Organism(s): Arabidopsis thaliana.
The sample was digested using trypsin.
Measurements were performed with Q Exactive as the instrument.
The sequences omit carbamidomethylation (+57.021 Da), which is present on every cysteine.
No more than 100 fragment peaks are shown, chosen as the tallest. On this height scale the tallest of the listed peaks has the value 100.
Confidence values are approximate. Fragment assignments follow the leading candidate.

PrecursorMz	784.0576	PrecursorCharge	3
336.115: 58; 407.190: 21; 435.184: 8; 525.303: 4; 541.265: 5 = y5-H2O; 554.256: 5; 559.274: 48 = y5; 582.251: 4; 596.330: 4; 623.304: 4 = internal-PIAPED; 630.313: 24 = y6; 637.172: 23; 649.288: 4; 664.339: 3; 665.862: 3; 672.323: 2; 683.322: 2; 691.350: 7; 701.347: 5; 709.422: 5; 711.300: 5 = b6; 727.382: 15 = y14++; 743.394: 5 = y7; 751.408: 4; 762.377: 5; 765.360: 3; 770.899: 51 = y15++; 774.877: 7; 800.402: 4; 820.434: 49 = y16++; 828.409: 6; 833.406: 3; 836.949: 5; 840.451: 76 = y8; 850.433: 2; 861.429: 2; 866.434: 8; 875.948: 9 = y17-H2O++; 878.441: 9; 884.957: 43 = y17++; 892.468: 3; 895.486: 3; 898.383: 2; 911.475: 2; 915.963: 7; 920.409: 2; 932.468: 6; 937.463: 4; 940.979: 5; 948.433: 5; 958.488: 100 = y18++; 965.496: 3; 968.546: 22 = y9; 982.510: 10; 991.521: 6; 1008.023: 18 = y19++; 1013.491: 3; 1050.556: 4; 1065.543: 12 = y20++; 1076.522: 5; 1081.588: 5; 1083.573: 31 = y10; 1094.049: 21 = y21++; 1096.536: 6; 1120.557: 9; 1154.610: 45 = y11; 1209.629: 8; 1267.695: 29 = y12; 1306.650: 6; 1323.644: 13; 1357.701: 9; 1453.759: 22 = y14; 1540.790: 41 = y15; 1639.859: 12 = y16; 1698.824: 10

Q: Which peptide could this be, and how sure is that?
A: YGDVFEVSGELADKPIAPEDAK
Estimated confidence: 0.99

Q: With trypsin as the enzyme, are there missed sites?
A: Missed cleavages: none.

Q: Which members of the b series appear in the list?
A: b6.

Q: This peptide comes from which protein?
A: Late embryogenesis abundant protein 32 (ECP31, Q9LJ95), residues 15 to 36 (shared; other genes: 2).